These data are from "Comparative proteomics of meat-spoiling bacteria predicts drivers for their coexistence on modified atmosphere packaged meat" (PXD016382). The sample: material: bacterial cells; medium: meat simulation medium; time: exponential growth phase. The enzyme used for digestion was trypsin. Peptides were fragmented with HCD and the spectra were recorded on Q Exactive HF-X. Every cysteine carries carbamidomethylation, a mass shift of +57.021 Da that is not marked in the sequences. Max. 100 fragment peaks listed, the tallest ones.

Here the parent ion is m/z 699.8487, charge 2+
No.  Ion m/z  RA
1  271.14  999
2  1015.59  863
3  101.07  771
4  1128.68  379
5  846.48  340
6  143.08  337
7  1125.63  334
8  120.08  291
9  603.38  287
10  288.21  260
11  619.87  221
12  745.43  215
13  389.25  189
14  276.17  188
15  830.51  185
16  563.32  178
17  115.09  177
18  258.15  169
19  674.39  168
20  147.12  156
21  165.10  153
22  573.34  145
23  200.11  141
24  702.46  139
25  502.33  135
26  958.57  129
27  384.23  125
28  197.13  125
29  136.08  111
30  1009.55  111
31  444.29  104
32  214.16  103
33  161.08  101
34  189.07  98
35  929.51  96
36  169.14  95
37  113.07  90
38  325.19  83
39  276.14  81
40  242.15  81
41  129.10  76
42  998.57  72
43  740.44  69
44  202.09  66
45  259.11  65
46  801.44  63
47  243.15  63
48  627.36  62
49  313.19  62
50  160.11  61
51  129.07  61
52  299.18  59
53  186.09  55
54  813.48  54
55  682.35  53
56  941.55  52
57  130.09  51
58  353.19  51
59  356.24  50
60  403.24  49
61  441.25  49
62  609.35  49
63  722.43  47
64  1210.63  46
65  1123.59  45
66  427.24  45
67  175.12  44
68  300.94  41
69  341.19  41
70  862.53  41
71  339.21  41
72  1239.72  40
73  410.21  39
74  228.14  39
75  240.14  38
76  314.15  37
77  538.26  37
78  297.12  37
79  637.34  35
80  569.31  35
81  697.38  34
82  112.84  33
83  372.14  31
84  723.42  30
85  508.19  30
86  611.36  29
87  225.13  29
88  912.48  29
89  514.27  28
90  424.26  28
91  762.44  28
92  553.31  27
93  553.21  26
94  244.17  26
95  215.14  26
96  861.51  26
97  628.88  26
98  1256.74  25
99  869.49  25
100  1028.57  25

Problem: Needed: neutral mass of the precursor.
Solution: 1397.683 Da, found by subtracting 1.00728 from the m/z and multiplying the difference by 2.

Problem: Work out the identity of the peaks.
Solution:
y1 +R 175.12
y2 +L 288.21
y3 +D 403.24
y5 +GI 573.34
y6 +T 674.39
y7 +A 745.43
y8 +T 846.48
y9 +Y 1009.55
y10 +N 1123.59
y11 +S 1210.63
b2 +GM 189.07
b5 +SNY 553.21
b4-H2O 372.14
a2 161.08
imm Y 136.08

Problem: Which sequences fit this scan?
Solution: GMSNYTATGIDLR [0.99]
Apparently also in the isolation window: AAQLGQQVTLIEK (2+, m/z 699.91): b2 143.08, y1 147.12, b3 271.14, b4 384.23, y3 389.25, b5 441.25, y4 502.33, b6 569.31, y5 603.38, y7 830.51, y8 958.57, y9 1015.59, y10 1128.68, y11 1256.74